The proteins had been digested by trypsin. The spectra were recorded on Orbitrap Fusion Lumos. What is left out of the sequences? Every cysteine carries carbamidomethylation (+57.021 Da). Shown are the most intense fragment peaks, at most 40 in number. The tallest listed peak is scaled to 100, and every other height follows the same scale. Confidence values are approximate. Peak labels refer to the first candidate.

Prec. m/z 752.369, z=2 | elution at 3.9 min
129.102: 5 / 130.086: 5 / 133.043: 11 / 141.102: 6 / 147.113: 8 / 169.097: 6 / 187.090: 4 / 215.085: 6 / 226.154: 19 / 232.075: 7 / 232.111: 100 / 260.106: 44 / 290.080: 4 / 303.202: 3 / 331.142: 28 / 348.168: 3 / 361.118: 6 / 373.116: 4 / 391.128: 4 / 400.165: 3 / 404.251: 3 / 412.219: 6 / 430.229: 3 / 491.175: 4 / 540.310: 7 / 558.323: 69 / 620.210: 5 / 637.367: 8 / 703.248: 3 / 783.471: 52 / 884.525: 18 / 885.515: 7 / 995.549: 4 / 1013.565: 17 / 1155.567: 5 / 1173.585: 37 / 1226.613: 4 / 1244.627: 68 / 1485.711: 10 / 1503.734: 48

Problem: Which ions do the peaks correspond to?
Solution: {"y1-H2O": 129.102, "y1-NH3": 130.086, "a1": 133.043, "y1": 147.113, "PK internal": 226.154, "AC internal": 232.075, "a2": 232.111, "b2": 260.106, "CE internal": 290.080, "y3": 303.202, "b3": 331.142, "ACE internal": 361.118, "CET-H2O internal": 373.116, "CET internal": 391.128, "y4": 404.251, "PGTGV internal": 412.219, "b4": 491.175, "y6-H2O": 540.310, "y6": 558.323, "b5": 620.210, "b6-H2O": 703.248, "y8": 783.471, "y9": 884.525, "y10-H2O": 995.549, "y10": 1013.565, "y11-H2O": 1155.567, "y11": 1173.585, "y12-H2O": 1226.613, "y12": 1244.627, "p": 1503.734}

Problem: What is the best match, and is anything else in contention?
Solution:
* CVACETPKPGTGVK (prob. 0.99)

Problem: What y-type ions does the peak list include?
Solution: y1, y3, y4, y6, y8, y9, y10, y11 and y12.

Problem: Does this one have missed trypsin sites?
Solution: The peptide contains none.

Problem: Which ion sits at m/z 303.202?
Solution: m/z 303.202 corresponds to y3, i.e. the last 3 residues (GVK), charge 1+.

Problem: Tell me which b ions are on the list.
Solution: b2, b3, b4 and b5.